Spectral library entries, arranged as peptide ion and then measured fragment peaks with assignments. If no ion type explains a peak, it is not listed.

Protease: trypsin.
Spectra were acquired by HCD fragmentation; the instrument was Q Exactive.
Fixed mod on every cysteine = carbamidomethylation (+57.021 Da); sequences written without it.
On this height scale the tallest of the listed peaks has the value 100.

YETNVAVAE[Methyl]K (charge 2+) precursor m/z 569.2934
129.103 / 17.8% [y1-H2O]
130.086 / 17.3% [y1-NH3]
136.076 / 100.0% [imm Y]
147.113 / 15.9% [y1]
198.089 / 3.9% [internal TN-H2O]
216.098 / 9.9% [internal TN]
265.118 / 40.9% [a2]
272.162 / 5.5% [y2-H2O]
290.174 / 5.5% [y2]
293.114 / 16.1% [b2]
315.168 / 10.4% [internal TNV]
361.209 / 12.4% [y3]
386.206 / 7.2% [internal TNVA]
460.280 / 15.1% [y4]
531.318 / 11.9% [y5]
744.435 / 6.1% [y7]
845.476 / 13.3% [y8]
Estimated probability: 90%

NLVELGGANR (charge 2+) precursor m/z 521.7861
158.093 / 4.6% [y1-NH3]
175.119 / 23.9% [y1]
200.140 / 100.0% [a2]
201.123 / 9.0% [internal VE-CO]
211.108 / 4.1% [b2-NH3]
228.134 / 40.3% [b2]
229.119 / 8.2% [internal VE]
272.135 / 8.5% [y2-NH3]
289.162 / 3.4% [y2]
309.192 / 6.7% [b3-H2O]
327.202 / 24.7% [b3]
357.180 / 3.5% [internal ELGG]
457.214 / 4.6% [y5-NH3]
474.241 / 36.8% [y5]
587.326 / 37.4% [y6]
698.363 / 10.5% [y7-H2O]
716.370 / 59.0% [y7]
815.436 / 46.3% [y8]
Estimated probability: 99%